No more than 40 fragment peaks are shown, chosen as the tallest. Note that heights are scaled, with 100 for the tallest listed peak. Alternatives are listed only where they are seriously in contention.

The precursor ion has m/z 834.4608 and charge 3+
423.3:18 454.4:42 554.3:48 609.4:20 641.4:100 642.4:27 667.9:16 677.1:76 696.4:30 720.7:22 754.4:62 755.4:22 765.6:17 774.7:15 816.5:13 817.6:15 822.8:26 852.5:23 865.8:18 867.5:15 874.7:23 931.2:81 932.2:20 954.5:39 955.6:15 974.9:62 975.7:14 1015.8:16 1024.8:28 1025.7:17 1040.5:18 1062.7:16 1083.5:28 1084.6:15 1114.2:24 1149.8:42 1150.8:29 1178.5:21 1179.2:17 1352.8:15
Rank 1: KLLVPDVSPLSPTAESLLSMFEK
Assignment confidence: very high, 99%
Runners-up: -
Elemental formula: C114H189N25O35S
Calculated monoisotopic mass: 2500.3499 Da
Error: +4.3 ppm
Matched intensity: 81%
Cleavages seen: 11 of 22
Protein's organism: Trypanosoma brucei
Observed mass: 2500.361 Da
Order not shown by the fragments: K1-V4, P5-S8, P9-L10, P12-A14, F21-K23
Identified fragments:
423.3	y3
554.3	y4
641.4	y5
754.4	y6
867.5	y7
954.5	y8
1083.5	y9
1352.8	y12
677.1	y12^2+
720.7	y13^2+
1024.8	y19^2+
454.4	b4
852.5	b8
1062.7	b10
1149.8	b11
774.7	b15^2+
874.7	b17^2+
931.2	b18^2+
974.9	b19^2+
1040.5	b20^2+
667.9	y12-18^2+
816.5	y15-18^2+
765.6	b15-18^2+ or b7
1178.5	b22^2+ or y22-18^2+
642.4	y5 iso1
755.4	y6 iso1
955.6	y8 iso1
1084.6	y9 iso1
1150.8	b11 iso1

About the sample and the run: Taxon: Trypanosoma brucei brucei TREU927. Sample conditions: strain: TREU927; material: affinity-purified mitoribosomal small subunit assembly intermediate. The protease used was trypsin. Instrument = LTQ Orbitrap Elite. Fragment m/z values are accurate only to about 0.5.